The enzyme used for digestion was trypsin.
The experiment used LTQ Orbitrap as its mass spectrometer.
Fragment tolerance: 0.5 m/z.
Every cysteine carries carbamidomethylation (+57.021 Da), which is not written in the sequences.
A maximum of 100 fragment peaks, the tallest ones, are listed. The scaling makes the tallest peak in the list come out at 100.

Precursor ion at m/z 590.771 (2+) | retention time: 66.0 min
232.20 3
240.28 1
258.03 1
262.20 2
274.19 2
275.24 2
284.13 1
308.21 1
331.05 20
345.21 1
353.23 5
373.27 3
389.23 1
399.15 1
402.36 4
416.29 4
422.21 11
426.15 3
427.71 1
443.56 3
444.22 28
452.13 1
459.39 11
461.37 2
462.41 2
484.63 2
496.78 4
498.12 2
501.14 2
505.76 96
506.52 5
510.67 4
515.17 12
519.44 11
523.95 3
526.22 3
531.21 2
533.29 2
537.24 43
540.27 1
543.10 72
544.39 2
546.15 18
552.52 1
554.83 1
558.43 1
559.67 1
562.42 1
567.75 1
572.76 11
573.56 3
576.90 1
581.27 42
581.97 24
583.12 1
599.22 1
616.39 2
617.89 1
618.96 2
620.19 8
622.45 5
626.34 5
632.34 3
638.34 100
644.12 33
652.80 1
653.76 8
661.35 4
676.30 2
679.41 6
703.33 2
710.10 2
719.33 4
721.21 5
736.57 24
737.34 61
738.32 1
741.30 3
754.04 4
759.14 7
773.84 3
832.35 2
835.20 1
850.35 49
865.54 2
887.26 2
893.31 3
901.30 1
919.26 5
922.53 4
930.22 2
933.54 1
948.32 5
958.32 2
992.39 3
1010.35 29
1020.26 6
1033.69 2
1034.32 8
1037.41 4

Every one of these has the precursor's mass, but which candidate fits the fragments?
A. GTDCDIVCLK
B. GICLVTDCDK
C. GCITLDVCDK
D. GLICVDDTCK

The answer is B, GICLVTDCDK. Looking at matched b and y ions, we get 5 for A, 17 for B, 9 for C and 10 for D.

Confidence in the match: confident, 99%
Marked peaks: 262.20 = y2, 331.05 = b3, 416.29 = a4, 422.21 = y3, 426.15 = b4-H2O, 444.22 = b4, 505.76 = y8 2+, 515.17 = a5, 537.24 = y4, 543.10 = b5, 581.27 = precursor-H2O 2+, 620.19 = y5-H2O, 626.34 = b6-H2O, 638.34 = y5, 644.12 = b6, 719.33 = y6-H2O, 737.34 = y6, 738.32 = y6 isotope, 741.30 = b7-H2O, 850.35 = y7, 919.26 = b8, 992.39 = y8-H2O, 1010.35 = y8, 1034.32 = b9